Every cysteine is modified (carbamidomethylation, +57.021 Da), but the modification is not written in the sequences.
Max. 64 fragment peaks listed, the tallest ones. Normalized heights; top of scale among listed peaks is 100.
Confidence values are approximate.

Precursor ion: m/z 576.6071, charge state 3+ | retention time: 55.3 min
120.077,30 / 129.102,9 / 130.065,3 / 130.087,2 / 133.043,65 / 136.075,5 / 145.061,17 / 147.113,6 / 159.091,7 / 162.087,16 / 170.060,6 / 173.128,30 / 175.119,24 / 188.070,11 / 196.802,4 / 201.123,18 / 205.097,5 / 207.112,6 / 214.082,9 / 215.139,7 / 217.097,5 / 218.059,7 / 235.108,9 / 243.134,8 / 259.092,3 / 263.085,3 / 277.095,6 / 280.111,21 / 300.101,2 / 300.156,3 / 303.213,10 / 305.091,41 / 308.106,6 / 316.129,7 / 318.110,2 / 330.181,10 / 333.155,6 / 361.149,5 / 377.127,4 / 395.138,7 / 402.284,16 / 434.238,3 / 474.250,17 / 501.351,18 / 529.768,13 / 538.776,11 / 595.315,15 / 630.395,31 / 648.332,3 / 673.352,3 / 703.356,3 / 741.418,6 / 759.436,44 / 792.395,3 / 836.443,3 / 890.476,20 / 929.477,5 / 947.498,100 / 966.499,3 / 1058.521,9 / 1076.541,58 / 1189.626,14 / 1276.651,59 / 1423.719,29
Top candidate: SGCFSLEGMEEVVKR
Confidence: very high, 99%
Could also be: none close
Backbone bonds with an ion: 13 of 14
Protein match: AB hydrolase-1 domain-containing protein (SMACR_09322, A0A8S8ZMF7)
Location: 413-427
Protein's organism: Sordaria macrospora
Measured neutral mass: 1726.799 Da
Stretches of unproven order: S1-G2
Fragment matches:
ion	m/z
y1	175.119
y2	303.213
y3	402.284
y4	501.351
y5	630.395
y6	759.436
y7	890.476
y8	947.498
y8++	474.250
y9	1076.541
y9++	538.776
y10	1189.626
y10++	595.315
y11	1276.651
y12	1423.719
b2	145.061
b3	305.091
y6-H2O	741.418
y9-H2O	1058.521
y9-H2O++	529.768
y12-H2O++	703.356
a3	277.095
internal-SL-CO	173.128
internal-SL	201.123
internal-FS-CO	207.112
internal-LE-CO	215.139
internal-FS-H2O	217.097
internal-GC	218.059
internal-FS	235.108
internal-LE	243.134
internal-EE	259.092
internal-CF-CO	280.111
internal-EGM-H2O	300.101
internal-LEG	300.156
internal-CF	308.106
internal-EGM	318.110
internal-CFS-H2O	377.127
internal-CFS	395.138
Imm-C(cam)	133.043

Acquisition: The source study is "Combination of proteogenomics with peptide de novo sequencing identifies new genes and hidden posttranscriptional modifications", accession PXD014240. Organism: Sordaria macrospora. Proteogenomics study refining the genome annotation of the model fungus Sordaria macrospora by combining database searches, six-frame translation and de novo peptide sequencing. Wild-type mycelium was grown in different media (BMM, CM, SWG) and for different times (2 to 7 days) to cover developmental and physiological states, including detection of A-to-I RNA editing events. Sample conditions: strain: R19027 (wild type); genotype: wild type; genome: PRJNA391581; material: mycelium; time: 7 days; medium: BMM liquid medium; method: trypsin digestion, pH 8. The enzyme used for digestion was trypsin.